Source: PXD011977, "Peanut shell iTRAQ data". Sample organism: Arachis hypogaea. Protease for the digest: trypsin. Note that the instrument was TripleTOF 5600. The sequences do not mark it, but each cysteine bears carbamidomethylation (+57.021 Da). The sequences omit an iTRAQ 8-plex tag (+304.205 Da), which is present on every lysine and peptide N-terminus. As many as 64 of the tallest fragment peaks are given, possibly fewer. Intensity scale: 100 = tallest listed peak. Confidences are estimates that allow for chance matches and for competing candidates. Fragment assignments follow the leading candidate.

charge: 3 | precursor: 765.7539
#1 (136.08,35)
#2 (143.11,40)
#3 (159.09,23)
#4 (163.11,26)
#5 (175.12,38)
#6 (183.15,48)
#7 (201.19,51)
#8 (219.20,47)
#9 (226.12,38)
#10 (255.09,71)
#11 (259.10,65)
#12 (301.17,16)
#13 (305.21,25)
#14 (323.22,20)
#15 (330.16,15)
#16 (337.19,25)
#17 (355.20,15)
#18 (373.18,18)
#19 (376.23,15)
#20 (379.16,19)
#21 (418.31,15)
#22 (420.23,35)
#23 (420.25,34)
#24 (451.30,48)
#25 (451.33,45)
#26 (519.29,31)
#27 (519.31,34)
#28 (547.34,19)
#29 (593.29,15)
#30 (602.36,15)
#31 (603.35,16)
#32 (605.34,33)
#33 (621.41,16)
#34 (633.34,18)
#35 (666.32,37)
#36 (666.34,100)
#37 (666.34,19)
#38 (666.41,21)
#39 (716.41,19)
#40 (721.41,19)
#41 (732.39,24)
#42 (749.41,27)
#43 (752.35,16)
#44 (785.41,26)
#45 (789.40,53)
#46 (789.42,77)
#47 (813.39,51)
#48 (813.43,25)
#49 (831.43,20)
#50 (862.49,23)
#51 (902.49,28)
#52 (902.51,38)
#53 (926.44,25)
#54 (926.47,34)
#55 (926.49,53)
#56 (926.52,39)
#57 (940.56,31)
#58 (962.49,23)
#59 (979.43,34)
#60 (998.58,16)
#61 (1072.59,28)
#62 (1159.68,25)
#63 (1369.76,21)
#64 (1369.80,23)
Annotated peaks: 732.39 y6, 789.42 y7, 902.51 y8, 1072.59 y10, 1369.76 y13, 420.23 b1, 519.31 b2, 666.34 b3, 813.39 b4, 926.49 b5, 998.58 y9-NH3, 749.41 b4-CH4SO, 862.49 b5-CH4SO, 785.41 a4, 355.20 internal-PISG, 305.21 whole tag
Possible sequences:
1. DVM(ox)FLPISGLIGTNLQTR - 90%
Mods: oxidation on M3; Explained intensity: 30%; Bond coverage: 9 of 17